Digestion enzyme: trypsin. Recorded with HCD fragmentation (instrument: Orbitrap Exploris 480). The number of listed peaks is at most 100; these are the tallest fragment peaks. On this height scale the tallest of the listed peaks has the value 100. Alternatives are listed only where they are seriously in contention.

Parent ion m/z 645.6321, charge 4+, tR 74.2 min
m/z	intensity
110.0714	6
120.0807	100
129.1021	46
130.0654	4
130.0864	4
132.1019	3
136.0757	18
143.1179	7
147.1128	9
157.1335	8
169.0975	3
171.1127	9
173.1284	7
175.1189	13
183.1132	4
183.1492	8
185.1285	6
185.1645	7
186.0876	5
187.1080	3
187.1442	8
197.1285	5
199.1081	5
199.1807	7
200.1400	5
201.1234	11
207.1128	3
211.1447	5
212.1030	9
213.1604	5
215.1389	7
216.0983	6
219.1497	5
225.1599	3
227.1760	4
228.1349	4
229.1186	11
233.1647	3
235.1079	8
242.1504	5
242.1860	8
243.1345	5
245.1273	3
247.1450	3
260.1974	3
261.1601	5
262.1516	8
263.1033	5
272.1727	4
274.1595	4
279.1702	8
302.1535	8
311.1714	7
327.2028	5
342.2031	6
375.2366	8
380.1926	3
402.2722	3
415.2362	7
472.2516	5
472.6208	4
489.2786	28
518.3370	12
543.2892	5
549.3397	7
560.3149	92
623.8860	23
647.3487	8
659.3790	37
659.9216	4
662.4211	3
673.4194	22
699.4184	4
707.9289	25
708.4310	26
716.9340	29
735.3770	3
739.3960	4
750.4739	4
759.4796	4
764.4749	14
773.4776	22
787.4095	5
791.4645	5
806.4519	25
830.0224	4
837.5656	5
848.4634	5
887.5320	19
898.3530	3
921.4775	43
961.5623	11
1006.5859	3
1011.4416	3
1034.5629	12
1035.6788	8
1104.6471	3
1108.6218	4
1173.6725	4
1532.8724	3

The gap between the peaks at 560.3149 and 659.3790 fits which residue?
Gap 99.0641: valine (V), residue mass 99.0684.

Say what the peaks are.
F immonium = 120.0807, int. GL-28 = 143.1179, int. LA-28 = 157.1335, int. VS-18 = 169.0975, int. GL = 171.1127, int. SL-28 = 173.1284, y1 = 175.1189, int. SL-18 = 183.1132, int. LA = 185.1285, int. AN = 186.0876, int. VS = 187.1080, int. VP = 197.1285, int. PT = 199.1081, int. LI-28 = 199.1807, int. NL-28 = 200.1400, int. SL = 201.1234, int. PN = 212.1030, int. FV-28 = 219.1497, b2-17 = 225.1599, int. LI = 227.1760, int. NL = 228.1349, int. ID = 229.1186, b5-18(2+) = 233.1647, int. DF-28 = 235.1079, int. GLA = 242.1504, b2 = 242.1860, y2-17 = 245.1273, int. FV = 247.1450, y2 = 262.1516, int. DF = 263.1033, int. PNV = 311.1714, int. LID = 342.2031, y3 = 375.2366, y4-17 = 472.2516, y4 = 489.2786, b10(2+) = 518.3370, y5-17 = 543.2892, y5 = 560.3149, b12(2+) = 623.8860, y6 = 659.3790, b13(2+) = 673.4194, b14-18(2+) = 707.9289, b14-18(2+) iso1 = 708.4310, b14(2+) = 716.9340, b15-18(2+) = 764.4749, b15(2+) = 773.4776, y7 = 806.4519, b16(2+) = 830.0224, b8 = 837.5656, b17(2+) = 887.5320, y8 = 921.4775, y9 = 1034.5629

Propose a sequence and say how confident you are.
1) LKGLAVRVPTPNVSLIDFVANLSR [98%]